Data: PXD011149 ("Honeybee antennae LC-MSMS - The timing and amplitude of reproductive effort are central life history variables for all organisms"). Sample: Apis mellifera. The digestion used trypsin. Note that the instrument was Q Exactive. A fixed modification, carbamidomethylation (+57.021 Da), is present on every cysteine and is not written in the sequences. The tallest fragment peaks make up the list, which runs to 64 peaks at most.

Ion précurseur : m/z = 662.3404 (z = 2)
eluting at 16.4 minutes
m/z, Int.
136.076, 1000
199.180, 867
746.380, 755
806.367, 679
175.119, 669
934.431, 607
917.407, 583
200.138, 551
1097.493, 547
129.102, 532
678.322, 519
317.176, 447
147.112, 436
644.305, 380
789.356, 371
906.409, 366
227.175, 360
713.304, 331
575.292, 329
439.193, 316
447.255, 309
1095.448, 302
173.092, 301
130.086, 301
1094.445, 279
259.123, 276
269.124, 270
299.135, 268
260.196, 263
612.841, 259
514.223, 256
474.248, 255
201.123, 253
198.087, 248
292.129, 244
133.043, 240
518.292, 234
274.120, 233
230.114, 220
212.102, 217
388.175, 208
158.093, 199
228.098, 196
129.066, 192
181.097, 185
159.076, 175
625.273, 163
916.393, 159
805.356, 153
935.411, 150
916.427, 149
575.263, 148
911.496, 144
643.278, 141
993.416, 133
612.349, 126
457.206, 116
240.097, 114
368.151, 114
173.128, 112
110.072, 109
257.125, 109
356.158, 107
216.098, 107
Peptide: ILYQQCASNVK
Confidence: 99%
Could also be: -
Error: +0.7 ppm; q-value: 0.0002; Organism: Apis mellifera; Residues the ladder does not order: C6-A7, S8-V10
Fragment ions: 136.076 = Imm-Y | 199.180 = a2 | 806.367 = y7 | 934.431 = y8 | 917.407 = y8-NH3 | 1097.493 = y9 | 129.102 = y1-H2O | 678.322 = y6 | 147.112 = y1 | 789.356 = b6-NH3 | 227.175 = b2 | 447.255 = y4 | 130.086 = y1-NH3 | 133.043 = Imm-C(cam) | 518.292 = b4 | 916.427 = y8-H2O